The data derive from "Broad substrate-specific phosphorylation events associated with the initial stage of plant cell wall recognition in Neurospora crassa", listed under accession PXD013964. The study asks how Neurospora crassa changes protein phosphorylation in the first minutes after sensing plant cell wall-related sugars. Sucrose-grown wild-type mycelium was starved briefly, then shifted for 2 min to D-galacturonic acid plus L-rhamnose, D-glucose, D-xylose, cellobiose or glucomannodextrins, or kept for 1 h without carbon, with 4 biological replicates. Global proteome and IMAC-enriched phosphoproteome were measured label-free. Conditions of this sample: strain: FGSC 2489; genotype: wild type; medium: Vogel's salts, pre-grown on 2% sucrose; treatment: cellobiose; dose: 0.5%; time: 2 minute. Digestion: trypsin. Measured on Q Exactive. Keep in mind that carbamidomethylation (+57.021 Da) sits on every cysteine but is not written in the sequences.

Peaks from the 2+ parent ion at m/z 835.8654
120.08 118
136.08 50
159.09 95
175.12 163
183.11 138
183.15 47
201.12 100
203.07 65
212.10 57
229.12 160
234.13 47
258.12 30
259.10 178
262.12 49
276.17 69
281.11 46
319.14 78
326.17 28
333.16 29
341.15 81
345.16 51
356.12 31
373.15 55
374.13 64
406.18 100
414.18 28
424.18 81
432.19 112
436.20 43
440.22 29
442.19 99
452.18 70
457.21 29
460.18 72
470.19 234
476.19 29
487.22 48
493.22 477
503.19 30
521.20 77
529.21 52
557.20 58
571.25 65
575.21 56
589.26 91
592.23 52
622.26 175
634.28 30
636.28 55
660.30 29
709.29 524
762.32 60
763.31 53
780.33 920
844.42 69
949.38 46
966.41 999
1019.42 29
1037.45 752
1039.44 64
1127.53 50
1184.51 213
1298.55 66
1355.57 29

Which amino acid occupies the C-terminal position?
R, arginine.

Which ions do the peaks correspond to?
- 175.12: y1
- 276.17: y2
- 436.20: y3
- 493.22: y4
- 622.26: y5
- 709.29: y6
- 780.33: y7
- 966.41: y8
- 1037.45: y9
- 1184.51: y10
- 1355.57: y12
- 229.12: b2
- 487.22: b5
- 634.28: b6
- 762.32: y7-H2O
- 763.31: y7-NH3
- 949.38: y8-NH3
- 470.19: b5-NH3
- 201.12: a2
- 203.07: internal DS
- 234.13: internal NF-CO
- 258.12: internal AW
- 259.10: internal SGN
- 262.12: internal NF
- 319.14: internal GNF
- 333.16: internal NFA
- 345.16: internal WAS
- 374.13: internal DSGN
- 406.18: internal SGNF
- 120.08: imm F
- 159.09: imm W

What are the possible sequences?
LDSGNFAWASEGCTR
Estimated probability: 0.99

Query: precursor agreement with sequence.
The theoretical m/z is 835.8650, which gives an error of +0.5 ppm.

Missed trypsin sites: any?
No site was missed.

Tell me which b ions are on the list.
b2, b5 and b6.

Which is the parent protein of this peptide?
40S ribosomal protein S8 (NCU08500, V5IPM8), residues 60 to 74.